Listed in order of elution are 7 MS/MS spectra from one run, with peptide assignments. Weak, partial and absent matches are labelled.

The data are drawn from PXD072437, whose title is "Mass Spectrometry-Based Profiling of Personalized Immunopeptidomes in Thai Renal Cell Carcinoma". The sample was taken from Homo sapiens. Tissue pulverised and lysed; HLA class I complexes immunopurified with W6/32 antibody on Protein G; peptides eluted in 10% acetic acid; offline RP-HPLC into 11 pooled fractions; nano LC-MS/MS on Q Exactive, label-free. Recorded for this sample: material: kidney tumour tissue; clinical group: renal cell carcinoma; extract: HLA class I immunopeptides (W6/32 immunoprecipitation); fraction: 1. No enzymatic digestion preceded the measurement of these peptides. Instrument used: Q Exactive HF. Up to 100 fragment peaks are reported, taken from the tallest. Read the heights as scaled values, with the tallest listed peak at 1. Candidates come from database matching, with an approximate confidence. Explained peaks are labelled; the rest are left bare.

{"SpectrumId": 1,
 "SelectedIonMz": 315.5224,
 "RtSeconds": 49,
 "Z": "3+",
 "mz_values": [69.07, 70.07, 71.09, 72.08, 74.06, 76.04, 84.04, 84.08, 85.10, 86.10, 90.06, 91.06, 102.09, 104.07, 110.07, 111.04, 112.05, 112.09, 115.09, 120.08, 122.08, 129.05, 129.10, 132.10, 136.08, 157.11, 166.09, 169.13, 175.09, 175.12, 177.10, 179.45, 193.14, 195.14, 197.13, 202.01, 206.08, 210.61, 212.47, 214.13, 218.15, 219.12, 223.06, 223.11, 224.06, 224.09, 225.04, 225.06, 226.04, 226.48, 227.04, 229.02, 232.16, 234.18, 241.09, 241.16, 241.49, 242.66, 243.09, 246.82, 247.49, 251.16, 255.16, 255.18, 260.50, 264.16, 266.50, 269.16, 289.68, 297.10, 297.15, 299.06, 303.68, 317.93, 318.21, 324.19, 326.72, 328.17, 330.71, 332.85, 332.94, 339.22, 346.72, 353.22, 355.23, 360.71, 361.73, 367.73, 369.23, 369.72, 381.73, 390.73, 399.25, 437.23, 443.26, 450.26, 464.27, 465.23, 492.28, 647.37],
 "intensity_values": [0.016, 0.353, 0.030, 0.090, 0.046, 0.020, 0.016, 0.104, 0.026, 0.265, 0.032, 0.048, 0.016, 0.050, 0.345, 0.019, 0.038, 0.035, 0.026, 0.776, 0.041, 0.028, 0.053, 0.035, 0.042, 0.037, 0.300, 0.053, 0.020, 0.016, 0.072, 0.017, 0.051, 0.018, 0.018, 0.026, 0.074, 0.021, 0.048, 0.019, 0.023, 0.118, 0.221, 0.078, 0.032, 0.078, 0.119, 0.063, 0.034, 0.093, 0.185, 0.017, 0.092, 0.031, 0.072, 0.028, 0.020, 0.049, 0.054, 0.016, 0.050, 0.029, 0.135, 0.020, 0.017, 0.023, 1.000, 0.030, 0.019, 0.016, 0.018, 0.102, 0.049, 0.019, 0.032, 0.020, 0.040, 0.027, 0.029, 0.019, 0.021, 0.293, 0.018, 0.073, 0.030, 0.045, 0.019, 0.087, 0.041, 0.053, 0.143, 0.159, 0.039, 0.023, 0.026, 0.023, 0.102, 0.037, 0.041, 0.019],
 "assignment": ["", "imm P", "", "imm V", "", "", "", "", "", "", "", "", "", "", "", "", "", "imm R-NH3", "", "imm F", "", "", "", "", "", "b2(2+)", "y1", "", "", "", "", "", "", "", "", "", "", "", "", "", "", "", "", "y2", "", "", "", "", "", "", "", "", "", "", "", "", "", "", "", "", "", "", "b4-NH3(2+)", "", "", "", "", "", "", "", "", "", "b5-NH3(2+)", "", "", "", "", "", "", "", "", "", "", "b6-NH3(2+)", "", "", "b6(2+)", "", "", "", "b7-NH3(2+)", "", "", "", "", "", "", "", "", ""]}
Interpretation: RRGRPVGF 55% or something unlisted 45%

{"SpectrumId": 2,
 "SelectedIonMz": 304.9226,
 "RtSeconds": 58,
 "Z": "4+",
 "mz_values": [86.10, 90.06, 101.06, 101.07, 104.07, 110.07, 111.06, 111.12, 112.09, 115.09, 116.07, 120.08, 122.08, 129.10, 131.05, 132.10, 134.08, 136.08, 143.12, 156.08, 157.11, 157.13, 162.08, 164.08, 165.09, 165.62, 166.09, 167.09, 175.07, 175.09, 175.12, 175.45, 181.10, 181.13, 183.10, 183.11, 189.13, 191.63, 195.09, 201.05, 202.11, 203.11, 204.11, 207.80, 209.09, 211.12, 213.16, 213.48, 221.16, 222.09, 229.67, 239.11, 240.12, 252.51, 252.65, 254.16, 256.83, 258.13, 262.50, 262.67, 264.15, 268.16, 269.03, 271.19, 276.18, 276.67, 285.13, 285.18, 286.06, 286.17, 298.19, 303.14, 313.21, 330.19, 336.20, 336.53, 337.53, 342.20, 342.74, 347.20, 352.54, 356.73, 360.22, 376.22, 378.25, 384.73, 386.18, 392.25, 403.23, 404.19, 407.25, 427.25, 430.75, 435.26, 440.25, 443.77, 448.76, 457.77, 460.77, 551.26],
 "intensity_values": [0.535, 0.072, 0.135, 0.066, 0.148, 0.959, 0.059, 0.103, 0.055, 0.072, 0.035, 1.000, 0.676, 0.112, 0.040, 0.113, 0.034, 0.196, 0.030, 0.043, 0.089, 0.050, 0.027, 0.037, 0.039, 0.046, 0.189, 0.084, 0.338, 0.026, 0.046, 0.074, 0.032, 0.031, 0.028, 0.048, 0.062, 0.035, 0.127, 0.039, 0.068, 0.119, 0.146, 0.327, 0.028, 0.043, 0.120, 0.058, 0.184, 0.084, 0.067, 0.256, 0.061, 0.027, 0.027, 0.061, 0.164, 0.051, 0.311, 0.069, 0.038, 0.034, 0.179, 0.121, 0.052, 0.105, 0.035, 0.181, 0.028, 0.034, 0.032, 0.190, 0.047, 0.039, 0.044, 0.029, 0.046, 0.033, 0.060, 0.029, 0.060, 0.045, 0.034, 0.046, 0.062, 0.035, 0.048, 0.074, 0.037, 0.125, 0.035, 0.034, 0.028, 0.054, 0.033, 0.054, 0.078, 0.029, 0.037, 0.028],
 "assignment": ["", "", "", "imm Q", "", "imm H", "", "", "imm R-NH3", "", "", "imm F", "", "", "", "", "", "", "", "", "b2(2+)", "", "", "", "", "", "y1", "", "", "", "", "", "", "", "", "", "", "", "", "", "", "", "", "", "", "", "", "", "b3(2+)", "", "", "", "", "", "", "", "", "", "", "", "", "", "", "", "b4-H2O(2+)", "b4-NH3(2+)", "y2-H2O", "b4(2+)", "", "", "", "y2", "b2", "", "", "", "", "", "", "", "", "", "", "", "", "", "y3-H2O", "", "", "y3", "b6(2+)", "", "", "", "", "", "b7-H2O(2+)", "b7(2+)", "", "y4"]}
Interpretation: RRKQPFTHF 99%

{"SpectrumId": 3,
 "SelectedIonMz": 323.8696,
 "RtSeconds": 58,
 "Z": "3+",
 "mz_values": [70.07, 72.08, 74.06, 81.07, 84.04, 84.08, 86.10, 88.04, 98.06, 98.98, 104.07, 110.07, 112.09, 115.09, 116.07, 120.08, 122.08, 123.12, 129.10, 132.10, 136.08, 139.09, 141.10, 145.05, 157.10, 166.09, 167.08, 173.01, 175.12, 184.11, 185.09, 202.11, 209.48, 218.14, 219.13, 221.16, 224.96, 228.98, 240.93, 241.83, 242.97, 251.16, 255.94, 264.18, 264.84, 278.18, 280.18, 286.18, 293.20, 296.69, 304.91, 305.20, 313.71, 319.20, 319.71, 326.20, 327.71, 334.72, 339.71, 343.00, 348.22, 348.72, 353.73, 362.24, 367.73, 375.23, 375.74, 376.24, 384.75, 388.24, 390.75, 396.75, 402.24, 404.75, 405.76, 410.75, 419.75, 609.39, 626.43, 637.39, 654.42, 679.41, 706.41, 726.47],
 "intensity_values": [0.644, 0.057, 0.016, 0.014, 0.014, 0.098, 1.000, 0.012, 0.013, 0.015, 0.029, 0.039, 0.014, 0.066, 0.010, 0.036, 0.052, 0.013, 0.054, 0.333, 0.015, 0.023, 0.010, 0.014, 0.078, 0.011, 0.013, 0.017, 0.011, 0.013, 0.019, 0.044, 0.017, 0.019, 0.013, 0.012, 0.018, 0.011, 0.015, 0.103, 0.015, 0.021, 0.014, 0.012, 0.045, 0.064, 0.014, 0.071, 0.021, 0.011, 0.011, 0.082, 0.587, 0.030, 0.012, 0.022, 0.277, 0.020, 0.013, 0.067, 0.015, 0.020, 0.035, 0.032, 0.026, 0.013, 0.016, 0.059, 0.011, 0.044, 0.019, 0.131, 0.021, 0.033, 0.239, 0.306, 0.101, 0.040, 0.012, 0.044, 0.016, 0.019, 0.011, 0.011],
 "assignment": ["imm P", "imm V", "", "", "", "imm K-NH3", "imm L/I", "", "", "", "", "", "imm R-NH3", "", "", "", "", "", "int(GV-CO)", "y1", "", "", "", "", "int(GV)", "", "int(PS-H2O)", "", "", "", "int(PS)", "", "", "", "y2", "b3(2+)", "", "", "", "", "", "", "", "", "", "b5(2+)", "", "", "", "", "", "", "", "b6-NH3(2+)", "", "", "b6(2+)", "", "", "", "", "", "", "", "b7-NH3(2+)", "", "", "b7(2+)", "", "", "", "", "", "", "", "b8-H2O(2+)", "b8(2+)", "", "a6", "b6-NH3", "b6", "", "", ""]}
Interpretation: KRRGGVPSL 98%

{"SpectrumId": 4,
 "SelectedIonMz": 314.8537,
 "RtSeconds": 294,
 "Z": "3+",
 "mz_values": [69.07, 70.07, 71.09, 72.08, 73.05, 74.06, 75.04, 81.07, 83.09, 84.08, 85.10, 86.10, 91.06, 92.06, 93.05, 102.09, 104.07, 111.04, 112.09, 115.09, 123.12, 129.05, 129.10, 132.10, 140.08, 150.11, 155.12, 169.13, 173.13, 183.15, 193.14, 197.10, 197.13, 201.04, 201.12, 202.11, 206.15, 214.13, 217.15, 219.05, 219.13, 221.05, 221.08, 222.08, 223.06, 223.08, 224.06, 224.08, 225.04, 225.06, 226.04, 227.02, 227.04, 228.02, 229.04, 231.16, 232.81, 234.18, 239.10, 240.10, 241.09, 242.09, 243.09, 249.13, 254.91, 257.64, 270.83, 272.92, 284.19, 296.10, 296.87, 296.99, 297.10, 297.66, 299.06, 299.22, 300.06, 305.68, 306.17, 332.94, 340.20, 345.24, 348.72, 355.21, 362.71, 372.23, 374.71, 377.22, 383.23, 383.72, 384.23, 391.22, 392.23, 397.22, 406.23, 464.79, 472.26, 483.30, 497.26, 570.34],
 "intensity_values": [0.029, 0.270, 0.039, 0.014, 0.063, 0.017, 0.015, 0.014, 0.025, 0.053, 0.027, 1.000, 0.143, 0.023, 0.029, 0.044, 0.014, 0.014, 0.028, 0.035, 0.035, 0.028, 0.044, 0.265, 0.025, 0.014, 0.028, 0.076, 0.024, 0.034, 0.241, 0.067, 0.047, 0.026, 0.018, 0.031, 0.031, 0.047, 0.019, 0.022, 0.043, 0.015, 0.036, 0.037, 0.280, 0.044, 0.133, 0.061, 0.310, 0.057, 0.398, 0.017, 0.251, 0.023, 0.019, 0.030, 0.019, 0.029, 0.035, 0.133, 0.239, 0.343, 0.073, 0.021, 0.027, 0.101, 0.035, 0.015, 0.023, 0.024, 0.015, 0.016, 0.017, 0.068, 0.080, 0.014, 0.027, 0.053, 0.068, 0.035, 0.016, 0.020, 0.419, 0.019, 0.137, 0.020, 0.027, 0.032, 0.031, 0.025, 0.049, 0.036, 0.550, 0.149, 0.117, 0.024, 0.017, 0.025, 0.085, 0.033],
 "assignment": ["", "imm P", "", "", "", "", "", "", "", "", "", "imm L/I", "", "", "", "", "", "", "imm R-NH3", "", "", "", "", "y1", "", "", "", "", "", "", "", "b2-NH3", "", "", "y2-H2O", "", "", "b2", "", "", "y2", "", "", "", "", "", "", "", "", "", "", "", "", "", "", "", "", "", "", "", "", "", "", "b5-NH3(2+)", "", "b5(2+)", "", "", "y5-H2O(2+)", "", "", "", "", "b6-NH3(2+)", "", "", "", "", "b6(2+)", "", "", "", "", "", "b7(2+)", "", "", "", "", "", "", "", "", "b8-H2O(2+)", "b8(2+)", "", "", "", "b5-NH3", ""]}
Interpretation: GRSGRPLSL 90%

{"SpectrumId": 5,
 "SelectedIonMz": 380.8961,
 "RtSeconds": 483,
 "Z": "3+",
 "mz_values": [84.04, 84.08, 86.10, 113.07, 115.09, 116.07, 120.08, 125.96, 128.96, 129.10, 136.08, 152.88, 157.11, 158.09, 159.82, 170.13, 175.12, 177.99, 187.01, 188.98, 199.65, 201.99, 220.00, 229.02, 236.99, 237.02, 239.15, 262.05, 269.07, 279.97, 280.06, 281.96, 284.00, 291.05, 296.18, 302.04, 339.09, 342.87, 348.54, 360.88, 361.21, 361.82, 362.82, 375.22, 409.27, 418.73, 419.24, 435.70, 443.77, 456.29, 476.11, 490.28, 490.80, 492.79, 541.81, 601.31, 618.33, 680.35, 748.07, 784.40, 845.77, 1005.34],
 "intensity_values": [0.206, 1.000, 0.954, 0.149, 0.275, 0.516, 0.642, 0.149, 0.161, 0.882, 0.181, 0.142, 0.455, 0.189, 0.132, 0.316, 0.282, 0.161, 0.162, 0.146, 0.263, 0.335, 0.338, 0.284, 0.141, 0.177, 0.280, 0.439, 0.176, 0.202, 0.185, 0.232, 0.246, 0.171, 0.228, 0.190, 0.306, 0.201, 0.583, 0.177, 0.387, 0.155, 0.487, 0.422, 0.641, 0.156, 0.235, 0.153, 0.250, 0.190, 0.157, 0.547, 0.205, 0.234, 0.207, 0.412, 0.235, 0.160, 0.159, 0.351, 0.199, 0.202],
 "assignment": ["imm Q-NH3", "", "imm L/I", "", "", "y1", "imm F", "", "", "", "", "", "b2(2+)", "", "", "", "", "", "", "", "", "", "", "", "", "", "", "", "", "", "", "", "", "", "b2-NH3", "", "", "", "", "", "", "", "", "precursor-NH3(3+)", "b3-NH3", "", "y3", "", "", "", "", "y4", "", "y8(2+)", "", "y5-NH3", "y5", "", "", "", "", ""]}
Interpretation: RRLPQAFRP 98%

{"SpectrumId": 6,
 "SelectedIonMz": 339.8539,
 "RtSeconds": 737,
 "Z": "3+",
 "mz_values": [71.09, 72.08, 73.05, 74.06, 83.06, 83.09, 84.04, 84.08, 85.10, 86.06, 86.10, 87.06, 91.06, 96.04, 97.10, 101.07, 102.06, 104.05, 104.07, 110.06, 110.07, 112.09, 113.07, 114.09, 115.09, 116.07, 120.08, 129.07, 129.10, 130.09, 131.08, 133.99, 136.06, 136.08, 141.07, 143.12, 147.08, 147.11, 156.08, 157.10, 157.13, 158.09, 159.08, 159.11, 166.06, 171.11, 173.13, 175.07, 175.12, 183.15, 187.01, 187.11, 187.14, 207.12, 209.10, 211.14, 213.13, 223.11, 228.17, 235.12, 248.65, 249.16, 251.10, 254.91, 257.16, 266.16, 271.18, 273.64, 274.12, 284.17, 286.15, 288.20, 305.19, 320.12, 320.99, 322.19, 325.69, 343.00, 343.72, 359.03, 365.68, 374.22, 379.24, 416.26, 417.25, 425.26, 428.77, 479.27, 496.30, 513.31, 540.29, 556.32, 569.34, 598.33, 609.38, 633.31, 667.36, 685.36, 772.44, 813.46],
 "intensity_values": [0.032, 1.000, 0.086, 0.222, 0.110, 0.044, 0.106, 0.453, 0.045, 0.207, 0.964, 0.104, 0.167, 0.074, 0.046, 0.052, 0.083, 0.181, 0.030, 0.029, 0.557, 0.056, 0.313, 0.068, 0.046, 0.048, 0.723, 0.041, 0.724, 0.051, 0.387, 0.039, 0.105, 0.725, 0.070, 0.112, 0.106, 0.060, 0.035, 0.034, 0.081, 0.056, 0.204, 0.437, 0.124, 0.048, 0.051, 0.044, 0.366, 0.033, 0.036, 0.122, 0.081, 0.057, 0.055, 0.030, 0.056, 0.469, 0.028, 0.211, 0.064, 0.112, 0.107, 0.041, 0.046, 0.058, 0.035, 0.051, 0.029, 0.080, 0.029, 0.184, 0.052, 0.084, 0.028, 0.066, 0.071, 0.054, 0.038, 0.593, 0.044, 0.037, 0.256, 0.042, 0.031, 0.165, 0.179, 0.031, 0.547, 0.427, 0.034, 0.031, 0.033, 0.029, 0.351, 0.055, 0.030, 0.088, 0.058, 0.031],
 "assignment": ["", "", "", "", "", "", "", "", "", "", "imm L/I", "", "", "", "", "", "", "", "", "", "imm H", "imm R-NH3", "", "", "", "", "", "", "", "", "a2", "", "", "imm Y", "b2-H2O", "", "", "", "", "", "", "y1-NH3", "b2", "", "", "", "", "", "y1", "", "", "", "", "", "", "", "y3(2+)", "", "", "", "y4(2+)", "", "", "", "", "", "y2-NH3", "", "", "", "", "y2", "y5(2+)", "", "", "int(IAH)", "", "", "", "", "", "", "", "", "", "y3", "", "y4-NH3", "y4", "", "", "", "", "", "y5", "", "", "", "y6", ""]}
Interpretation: ASSYIAHLR 99%

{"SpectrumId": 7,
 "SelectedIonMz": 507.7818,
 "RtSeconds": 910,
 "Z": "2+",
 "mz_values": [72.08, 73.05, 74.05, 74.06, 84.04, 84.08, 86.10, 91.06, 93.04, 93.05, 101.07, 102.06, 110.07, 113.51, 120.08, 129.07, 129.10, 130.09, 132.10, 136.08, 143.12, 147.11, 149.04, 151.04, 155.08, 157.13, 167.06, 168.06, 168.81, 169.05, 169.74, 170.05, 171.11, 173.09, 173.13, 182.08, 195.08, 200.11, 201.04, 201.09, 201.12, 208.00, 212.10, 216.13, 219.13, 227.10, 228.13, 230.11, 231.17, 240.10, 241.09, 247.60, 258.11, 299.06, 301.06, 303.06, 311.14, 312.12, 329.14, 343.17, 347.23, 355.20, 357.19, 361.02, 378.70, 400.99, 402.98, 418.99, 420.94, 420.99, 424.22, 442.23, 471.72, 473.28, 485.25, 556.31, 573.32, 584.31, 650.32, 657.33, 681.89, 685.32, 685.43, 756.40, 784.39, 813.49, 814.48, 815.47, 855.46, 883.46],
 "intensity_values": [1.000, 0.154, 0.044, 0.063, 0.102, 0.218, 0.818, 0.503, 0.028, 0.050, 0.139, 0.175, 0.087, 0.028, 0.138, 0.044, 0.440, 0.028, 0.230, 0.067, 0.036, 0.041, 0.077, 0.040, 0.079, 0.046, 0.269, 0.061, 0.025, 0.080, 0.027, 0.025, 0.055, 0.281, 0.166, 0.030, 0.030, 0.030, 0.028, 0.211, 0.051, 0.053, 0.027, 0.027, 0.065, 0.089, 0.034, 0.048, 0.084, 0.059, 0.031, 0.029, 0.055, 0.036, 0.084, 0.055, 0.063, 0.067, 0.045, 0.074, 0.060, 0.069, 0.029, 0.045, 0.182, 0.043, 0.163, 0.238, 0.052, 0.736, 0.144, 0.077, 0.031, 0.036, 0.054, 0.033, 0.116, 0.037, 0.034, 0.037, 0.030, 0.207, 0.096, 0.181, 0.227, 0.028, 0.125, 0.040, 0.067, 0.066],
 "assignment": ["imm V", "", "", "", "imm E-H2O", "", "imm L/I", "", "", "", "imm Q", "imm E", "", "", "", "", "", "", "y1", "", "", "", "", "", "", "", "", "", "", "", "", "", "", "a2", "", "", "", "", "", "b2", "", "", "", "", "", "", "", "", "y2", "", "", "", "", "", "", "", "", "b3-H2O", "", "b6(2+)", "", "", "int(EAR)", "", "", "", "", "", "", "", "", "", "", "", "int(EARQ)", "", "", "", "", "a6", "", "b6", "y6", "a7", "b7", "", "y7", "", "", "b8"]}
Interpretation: AEEARQVVL 65% or something unlisted 35%